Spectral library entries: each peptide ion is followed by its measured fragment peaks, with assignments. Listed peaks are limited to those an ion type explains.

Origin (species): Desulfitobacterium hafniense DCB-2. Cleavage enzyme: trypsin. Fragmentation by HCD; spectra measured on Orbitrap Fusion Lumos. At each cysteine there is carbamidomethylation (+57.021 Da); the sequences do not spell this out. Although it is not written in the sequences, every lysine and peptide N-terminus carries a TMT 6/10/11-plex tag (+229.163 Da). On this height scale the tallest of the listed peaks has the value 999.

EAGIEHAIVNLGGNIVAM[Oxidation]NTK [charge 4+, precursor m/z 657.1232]
110.072 204 Imm-H
171.114 43 int. GI
172.073 43 int. GN
200.141 60 int. NL-CO
228.136 57 int. NL
229.095 38 int. GGN
230.172 201 tag ion
327.205 54 int. IVN
342.180 70 int. NLGG
376.279 384 y1
433.736 652 b6++
459.317 64 y2-H2O
469.255 999 b7++
477.328 265 y2
487.276 73 b3
525.798 515 b8++
572.366 41 a4
573.361 72 y3-H2O
574.346 118 y3-NH3
575.332 387 b9++
591.372 382 y3
600.361 115 b4
632.354 695 b10++
674.410 235 y4-CH4SO
688.896 295 b11++
708.895 39 b12-NH3++
717.407 131 b12++
729.405 536 b5
738.408 139 y4
745.447 484 y5-CH4SO
745.919 187 b13++
792.420 53 y5-NH3
794.427 77 b14-NH3++
802.940 432 b14++
809.446 220 y5
844.516 120 y6-CH4SO
859.482 69 b15++
866.464 168 b6
908.514 58 y6
937.502 194 b7
1050.587 168 b8
1149.655 107 b9
1263.699 38 b10
ID confidence: 99%

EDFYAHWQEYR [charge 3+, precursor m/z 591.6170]
110.072 999 Imm-H
120.082 135 Imm-F
136.077 586 Imm-Y
158.094 96 y1-NH3
159.093 276 Imm-W
175.120 245 y1
181.110 46 int. AH-CO
209.105 79 int. AH
230.172 263 tag ion
240.100 27 int. QE-H2O
258.111 37 int. QE
296.153 88 int. HW-CO
315.148 76 int. WQ
321.158 97 y2-NH3
324.148 100 int. HW
331.221 35 a1
338.185 403 y2
359.216 110 b1
444.192 49 int. WQE
459.718 72 y6++
467.229 89 y3
474.244 804 b2
496.742 67 b6++
577.277 74 y4-H2O
578.262 101 y4-NH3
581.251 31 int. HWQE
589.783 31 b7++
593.319 157 a3
595.288 368 y4
621.314 727 b3
756.383 291 a4
764.342 42 y5-NH3
781.368 806 y5
784.378 739 b4
827.420 143 a5
855.415 683 b5
918.428 195 y6
964.479 43 a6
989.465 112 y7
992.475 56 b6
1152.529 38 y8
1153.533 39 y8 isotope
ID confidence: 99%

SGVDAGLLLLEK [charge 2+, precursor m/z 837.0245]
227.177 32 int. LL
230.172 931 tag ion
242.151 27 int. AGL
244.094 27 int. DAG
289.209 106 a1
317.205 195 b1
340.262 26 int. LLL
346.231 33 a2
357.179 35 int. DAGL
374.227 240 b2
376.279 550 y1
445.301 234 a3
473.296 195 b3
505.322 322 y2
588.323 999 b4
618.407 363 y3
631.365 38 a5
659.360 190 b5
688.389 47 a6
716.383 573 b6
731.491 322 y4
801.472 313 a7
811.456 26 b7-H2O
828.017 123 precursor-H2O++
829.467 711 b7
844.576 223 y5
914.557 106 a8
924.544 38 b8-H2O
942.552 728 b8
957.661 102 y6
1014.682 221 y7
1027.641 68 a9
1037.629 31 b9-H2O
1055.636 451 b9
1085.720 302 y8
1140.728 32 a10
1168.720 197 b10
1200.746 137 y9
1297.762 131 b11
1356.836 91 y11
ID confidence: 99%

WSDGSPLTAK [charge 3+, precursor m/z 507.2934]
145.099 58 int. TA-CO
173.094 20 int. TA
183.151 252 int. PL-CO
211.146 88 int. PL
215.141 27 int. LT
230.173 305 tag ion
294.185 56 int. PLT-H2O
312.195 42 int. PLT
322.225 39 y4-H2O++
359.253 11 y1-NH3
370.751 71 y5-H2O++
376.280 517 y1
379.757 13 y5++
388.259 52 a1
416.255 135 b1
447.318 638 y2
475.292 14 a2
485.277 26 b2-H2O
503.288 88 b2
530.356 46 y3-H2O
548.367 999 y3
600.305 20 b3-H2O
618.316 371 b3
643.441 113 y4-H2O
647.343 11 a4
657.327 16 b4-H2O
661.452 191 y4
675.338 415 b4
734.375 460 a5
740.495 36 y5-H2O
744.360 554 b5-H2O
758.506 40 y5
762.370 807 b5
859.426 12 b6
944.514 32 a7
972.509 32 b7
ID confidence: 99%

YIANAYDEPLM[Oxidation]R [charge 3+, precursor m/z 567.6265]
102.056 26 Imm-E
136.077 813 Imm-Y
158.094 51 y1-NH3
175.121 173 y1
183.151 58 int. PL-CO
186.089 52 int. AN
211.146 40 int. PL
217.084 31 int. DE-CO
230.172 178 tag ion
234.652 39 y4-CH4SO++
245.079 60 int. DE
251.105 38 int. YD-CO
258.159 65 y2-CH4SO
266.652 68 y4++
279.100 78 int. YD
322.158 38 y2
365.243 94 a1
371.244 72 y3-CH4SO
393.238 364 b1
435.243 49 y3
468.298 668 y4-CH4SO
478.328 98 a2
506.323 575 b2
515.269 26 y4-NH3
532.296 242 y4
549.366 41 a3
577.361 583 b3
597.341 321 y5-CH4SO
643.329 24 y5-H2O
661.340 99 y5
663.410 128 a4
691.405 999 b4
712.369 499 y6-CH4SO
734.447 129 a5
762.442 377 b5
776.368 165 y6
875.434 131 y7-CH4SO
939.434 27 y7
946.471 29 y8-CH4SO
1040.535 38 b7
ID confidence: 99%

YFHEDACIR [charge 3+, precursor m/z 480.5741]
102.056 46 Imm-E
110.072 999 Imm-H
120.082 197 Imm-F
133.044 80 Imm-C(cam)
136.077 36 Imm-Y
158.094 52 y1-NH3
175.121 217 y1
230.172 322 tag ion
232.077 57 int. AC
245.079 22 int. ED
246.129 79 int. CI-CO
257.142 23 int. FH-CO
267.111 22 int. HE
271.179 83 y2-NH3
274.125 27 int. CI
285.137 40 int. FH
288.206 66 y2
316.117 23 int. EDA
339.188 94 b3++
347.105 69 int. DAC
365.243 174 a1
393.238 688 b1
403.710 43 b4++
431.211 57 y3-NH3
448.238 86 y3
450.708 36 y7++
452.219 24 b5-H2O++
461.224 160 b5++
476.149 21 int. EDAC
496.742 33 b6++
502.249 23 y4-NH3
512.313 283 a2
519.276 428 y4
540.308 837 b2
617.277 30 y5-NH3
634.303 354 y5
649.373 43 a3
677.368 66 b3
745.336 76 y6-H2O
763.347 361 y6
900.405 75 y7
ID confidence: 99%